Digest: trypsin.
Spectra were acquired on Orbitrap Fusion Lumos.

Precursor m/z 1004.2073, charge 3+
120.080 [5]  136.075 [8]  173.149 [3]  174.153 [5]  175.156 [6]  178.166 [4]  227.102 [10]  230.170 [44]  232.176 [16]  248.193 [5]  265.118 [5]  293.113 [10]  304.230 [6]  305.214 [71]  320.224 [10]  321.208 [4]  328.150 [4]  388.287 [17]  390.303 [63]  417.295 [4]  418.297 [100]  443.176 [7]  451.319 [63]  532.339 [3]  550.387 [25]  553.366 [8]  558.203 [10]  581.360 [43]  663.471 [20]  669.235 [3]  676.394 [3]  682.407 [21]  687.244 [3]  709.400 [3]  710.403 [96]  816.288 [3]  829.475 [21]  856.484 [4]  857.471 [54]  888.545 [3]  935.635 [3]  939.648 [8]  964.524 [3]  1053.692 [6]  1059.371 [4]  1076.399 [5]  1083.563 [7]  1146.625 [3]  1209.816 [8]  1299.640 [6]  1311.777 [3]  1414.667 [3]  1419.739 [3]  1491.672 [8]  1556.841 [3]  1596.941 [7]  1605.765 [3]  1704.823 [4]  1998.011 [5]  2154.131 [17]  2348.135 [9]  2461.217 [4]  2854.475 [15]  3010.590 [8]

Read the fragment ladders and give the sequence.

The uncharged mass of the precursor at m/z 1004.2073 (3+) is 3009.600 Da.

y ions, from the C-terminus, starting at water plus a proton (19.018):
y1 451.319: +432.301 = K(+304.21)
y2 550.387: +99.068 = V
y3 663.471: +113.084 = L/I
y5 1209.816: +546.345 = a gap, perhaps K(+304.21) + N
y 1596.941: +387.125 = unidentified residues
y 2154.131: +557.190 = unidentified residues
What is left from the last y ion to MH+: 856.48 = unidentified residues

b ions, from the N-terminus, starting at a proton (1.007):
b1 418.297: +417.290 = L/I with the terminal +304.21
b2 581.360: +163.063 = Y
b3 710.403: +129.043 = E
b4 857.471: +147.068 = F
b6 1083.563: +226.092 = a gap, perhaps E + P
b8 1299.640: +216.077 = a gap, perhaps D + T, or E + S
b9 1414.667: +115.027 = D
b 2348.135: +933.468 = unidentified residues
b 2461.217: +113.082 = L/I
Step from the last b ion to MH+ less water: 531.38 = a gap, perhaps K(+304.21) + V

Partial sequence: [+304.2071]-LYEF[226.092][216.077]D[387.125][546.345]LVK[+304.2071]. Read L as L or I.

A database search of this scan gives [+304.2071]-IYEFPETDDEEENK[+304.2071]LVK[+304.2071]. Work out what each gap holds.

- PE: calculated 226.095, observed 226.092
- TD: calculated 216.075, observed 216.077
- EEE: calculated 387.128, observed 387.125
- NK[+304.2071]: calculated 546.345, observed 546.345
The peptide's calculated mass is 3009.600 Da.

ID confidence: very strong
Peak identities:
451.319  y1 +K[+304.2071]
550.387  y2 +V
663.471  y3 +L
1209.816  y5 +NK[+304.2071]
1596.941  y8 +EEE
856.484  y9²⁺ +D
964.524  y11²⁺ +TD
2154.131  y13 +PE
418.297  b1 +[+304.2071]-I
581.360  b2 +Y
710.403  b3 +E
857.471  b4 +F
1083.563  b6 +PE
1299.640  b8 +TD
1414.667  b9 +D
2348.135  b14
2461.217  b15 +L
390.303  a1
553.366  a2
682.407  a3
829.475  a4
3010.590  precursor
227.102  internal PE
265.118  internal YE-CO
293.113  internal YE
328.150  internal PET
443.176  internal PETD
558.203  internal PETDD
676.394  internal ENK[+304.2071]
687.244  internal PETDDE
120.080  F immonium
136.075  Y immonium
305.214  tag ion